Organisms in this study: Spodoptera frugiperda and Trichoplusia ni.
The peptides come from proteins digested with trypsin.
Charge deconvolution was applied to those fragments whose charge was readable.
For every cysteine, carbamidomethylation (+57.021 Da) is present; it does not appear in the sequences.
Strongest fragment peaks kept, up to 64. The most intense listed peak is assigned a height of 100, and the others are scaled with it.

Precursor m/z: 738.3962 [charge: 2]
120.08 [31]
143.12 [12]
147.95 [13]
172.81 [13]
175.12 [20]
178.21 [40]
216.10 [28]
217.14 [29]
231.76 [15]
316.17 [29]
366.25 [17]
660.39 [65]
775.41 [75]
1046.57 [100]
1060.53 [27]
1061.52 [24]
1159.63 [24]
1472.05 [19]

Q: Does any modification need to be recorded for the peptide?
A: Yes. What should be reported: deamidation on N8.

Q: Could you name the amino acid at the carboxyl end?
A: R, that is, arginine.

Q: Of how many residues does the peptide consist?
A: The peptide is 14 residues long.

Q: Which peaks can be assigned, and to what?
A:
mz,ion
175.12,y1 +R
660.39,y6
775.41,y7 +N[+0.9840]
1046.57,y10 +GTI
1159.63,y11 +L
216.10,b2 +TN
1060.53,b10

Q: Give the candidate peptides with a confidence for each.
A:
1. TNTLGTIN[+0.9840]MLGLAR | 98%

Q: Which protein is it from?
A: UDP-glucuronic acid decarboxylase 1 (LOC118262661, A0A9R0DUD6, Spodoptera frugiperda), residues 233 to 246 (not unique: other genes encoding it, 2).

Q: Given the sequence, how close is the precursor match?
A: Computed m/z 738.3980, giving -2.4 ppm error.